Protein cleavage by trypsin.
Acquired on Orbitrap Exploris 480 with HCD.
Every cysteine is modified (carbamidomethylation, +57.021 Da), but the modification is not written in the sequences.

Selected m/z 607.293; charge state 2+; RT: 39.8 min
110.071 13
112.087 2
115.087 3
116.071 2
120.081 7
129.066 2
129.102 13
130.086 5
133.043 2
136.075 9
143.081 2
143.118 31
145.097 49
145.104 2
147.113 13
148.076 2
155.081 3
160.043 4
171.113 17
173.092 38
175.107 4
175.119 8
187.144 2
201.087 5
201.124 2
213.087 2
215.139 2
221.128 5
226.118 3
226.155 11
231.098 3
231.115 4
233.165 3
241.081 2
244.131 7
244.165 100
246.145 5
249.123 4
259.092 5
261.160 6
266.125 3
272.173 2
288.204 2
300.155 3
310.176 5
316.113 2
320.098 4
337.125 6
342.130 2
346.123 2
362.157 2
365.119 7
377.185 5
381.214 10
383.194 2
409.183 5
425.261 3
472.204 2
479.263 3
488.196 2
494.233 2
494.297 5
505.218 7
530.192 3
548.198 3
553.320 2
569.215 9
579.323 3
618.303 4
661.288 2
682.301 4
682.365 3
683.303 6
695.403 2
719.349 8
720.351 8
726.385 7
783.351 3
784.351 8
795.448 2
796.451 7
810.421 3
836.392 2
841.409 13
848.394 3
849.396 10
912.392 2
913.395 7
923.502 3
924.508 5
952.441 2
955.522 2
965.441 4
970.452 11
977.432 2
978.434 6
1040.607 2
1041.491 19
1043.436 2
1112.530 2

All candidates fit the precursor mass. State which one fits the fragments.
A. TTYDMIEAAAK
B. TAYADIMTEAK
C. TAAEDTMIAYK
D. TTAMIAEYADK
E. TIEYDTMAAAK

TAAEDTMIAYK, candidate C.

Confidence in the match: 0.99
Explained peaks:
  147.113 y1
  310.176 y2
  381.214 y3
  494.297 y4
  726.385 y6
  841.409 y7
  970.452 y8
  1041.491 y9
  1112.530 y10
  173.092 b2
  244.131 b3
  488.196 b5
  129.102 y1-H2O
  130.086 y1-NH3
  952.441 y8-H2O
  155.081 b2-H2O
  226.118 b3-H2O
  145.097 a2
  316.113 int(AED)
  346.123 int(EDT)
  136.075 Imm-Y